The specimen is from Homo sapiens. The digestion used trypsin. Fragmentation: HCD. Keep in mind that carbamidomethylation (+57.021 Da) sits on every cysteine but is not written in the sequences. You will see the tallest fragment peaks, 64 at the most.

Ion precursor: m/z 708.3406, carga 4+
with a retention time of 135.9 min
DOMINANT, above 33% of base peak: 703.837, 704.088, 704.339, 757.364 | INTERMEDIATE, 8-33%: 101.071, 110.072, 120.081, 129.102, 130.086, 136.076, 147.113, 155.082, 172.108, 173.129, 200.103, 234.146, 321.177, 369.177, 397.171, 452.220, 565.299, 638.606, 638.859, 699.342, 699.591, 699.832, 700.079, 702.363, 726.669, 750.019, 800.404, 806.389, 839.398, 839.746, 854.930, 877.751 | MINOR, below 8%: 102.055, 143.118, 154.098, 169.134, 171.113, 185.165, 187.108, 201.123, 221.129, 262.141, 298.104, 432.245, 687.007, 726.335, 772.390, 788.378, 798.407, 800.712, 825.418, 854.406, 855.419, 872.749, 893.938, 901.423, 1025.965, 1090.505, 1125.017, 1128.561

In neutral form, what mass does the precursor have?
Using (m/z − 1.00728) × 4, the mass is 2829.333 Da.

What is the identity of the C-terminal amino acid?
It is lysine (K).

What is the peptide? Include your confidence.
#1 QADVFPDRDHFGRTFYNQAIMSSK, 99%

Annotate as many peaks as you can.
y1 147.113; y2 234.146; y3 321.177; y4 452.220; y5 565.299; y14^2+ 825.418; y15^2+ 893.938; y19^3+ 757.364; y20^3+ 806.389; y21^3+ 839.398; y22^3+ 877.751; y23^3+ 901.423; b2 200.103; y1-18 129.102; y1-17 130.086; b3-17 298.104; b4-17 397.171; b19-17^2+ 1125.017; a1 101.071; a2 172.108; precursor-18^4+ 703.837; precursor-17^4+ 704.088; imm H 110.072; imm F 120.081; imm Y 136.076; precursor-17^4+ M+1 704.339

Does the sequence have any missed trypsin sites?
2 left uncut: after R8 and R13.

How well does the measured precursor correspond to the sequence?
By calculation the m/z is 708.3396, which means an error of +1.4 ppm.

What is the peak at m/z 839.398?
That's y21^3+ at m/z 839.398, in other words the last 21 residues (VFPDRDHFGRTFYNQAIMSSK), charge 3+.

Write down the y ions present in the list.
y1, y2, y3, y4, y5, y14, y15, y19, y20, y21, y22 and y23.